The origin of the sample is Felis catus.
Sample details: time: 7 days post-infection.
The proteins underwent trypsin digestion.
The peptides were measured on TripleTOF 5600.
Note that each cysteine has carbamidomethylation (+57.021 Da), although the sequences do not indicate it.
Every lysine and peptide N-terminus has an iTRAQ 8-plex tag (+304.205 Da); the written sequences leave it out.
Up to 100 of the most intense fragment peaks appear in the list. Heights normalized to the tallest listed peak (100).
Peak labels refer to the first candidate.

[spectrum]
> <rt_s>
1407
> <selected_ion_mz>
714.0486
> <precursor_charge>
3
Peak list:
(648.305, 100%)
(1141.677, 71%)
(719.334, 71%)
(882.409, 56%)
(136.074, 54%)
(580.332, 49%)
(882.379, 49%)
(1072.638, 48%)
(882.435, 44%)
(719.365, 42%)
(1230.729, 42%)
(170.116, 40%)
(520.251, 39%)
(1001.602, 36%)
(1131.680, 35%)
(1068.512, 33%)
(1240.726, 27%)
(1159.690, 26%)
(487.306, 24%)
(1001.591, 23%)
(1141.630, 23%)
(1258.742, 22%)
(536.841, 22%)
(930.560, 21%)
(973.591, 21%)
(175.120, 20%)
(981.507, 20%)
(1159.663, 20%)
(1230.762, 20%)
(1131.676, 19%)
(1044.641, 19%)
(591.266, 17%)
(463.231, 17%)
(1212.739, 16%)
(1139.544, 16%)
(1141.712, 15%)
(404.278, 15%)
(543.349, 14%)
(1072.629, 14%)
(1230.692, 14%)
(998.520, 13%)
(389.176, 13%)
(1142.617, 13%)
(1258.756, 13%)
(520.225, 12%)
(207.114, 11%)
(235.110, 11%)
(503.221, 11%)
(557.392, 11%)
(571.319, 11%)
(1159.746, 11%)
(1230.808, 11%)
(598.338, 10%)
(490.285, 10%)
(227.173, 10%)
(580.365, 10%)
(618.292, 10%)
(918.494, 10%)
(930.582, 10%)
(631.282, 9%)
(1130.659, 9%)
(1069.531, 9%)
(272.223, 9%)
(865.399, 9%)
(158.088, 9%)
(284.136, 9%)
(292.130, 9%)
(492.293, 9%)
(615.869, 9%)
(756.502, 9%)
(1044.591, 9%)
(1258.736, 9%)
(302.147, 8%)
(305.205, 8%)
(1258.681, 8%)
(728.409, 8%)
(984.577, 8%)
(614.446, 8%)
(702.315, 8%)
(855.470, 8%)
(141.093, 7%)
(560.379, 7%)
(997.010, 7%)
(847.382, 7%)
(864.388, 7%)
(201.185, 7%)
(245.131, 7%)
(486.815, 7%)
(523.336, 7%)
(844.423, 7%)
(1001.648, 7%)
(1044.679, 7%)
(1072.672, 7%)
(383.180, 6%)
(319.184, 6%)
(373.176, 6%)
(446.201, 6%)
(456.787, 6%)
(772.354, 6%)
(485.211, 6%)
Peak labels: 175.120 = y1, 463.231 = y5, 520.251 = y6, 648.305 = y8, 719.334 = y9, 882.409 = y10, 1068.512 = y12, 1139.544 = y13, 404.278 = b1, 560.379 = b2, 756.502 = b4, 930.560 = b6, 1001.602 = b7, 1072.638 = b8, 1159.663 = b9, 580.332 = b9++, 1258.742 = b10, 302.147 = y3-NH3, 389.176 = y4-NH3, 446.201 = y5-NH3, 503.221 = y6-NH3, 631.282 = y8-NH3, 702.315 = y9-NH3, 864.388 = y10-H2O, 543.349 = b2-NH3, 456.787 = b6-H2O++, 984.577 = b7-NH3, 492.293 = b7-H2O++, 1141.677 = b9-H2O, 1240.726 = b10-H2O, 1044.641 = a8, 1131.676 = a9, 207.114 = internal-YA-CO, 235.110 = internal-YA, 292.130 = internal-YAG, 136.074 = immonium Y
Assignment: VRPVSSAASVYAGAGGSGSR, 99%
Modifications: only the fixed ones; Chemical formula: C83[13C]7H150N29[15N]O30; Calculated monoisotopic mass: 2139.1339 Da; Error: -4.7 ppm; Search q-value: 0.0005; Protein's organism: Felis catus; Neutral mass: 2139.124 Da